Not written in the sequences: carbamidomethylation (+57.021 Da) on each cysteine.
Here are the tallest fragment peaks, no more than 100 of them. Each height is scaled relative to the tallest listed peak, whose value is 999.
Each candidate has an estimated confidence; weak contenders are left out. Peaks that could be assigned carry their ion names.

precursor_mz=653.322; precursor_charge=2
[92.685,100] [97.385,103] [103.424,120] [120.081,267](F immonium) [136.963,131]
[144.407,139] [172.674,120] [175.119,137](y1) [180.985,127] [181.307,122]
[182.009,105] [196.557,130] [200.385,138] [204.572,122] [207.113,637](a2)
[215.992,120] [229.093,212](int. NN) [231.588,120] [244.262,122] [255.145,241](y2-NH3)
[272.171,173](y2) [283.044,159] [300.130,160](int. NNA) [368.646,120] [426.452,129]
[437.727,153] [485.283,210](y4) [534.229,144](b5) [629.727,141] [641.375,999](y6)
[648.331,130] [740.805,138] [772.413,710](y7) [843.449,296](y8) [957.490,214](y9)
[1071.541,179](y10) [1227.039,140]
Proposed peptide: SFNNAMGVNVPR [99%]
Calculated monoisotopic mass: 1304.6296 Da | Precursor neutral mass: 1304.629 Da | Order not fixed by the main ion series: S1-F2, G7-V8, N9-V10

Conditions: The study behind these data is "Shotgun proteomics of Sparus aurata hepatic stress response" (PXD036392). The specimen is from Sparus aurata. Liver proteins extracted in urea/thiourea/CHAPS, cleaned up, SP3 digestion with Trypsin/LysC; 500 ng peptides on nanoLC (50 cm C18 EASY-Spray) coupled to Q Exactive, positive-mode DDA top-10 HCD, label-free. Recorded for this sample: material: liver; trial: overcrowding; time: 54 days. The protease used was trypsin. The instrument in this experiment was Q Exactive.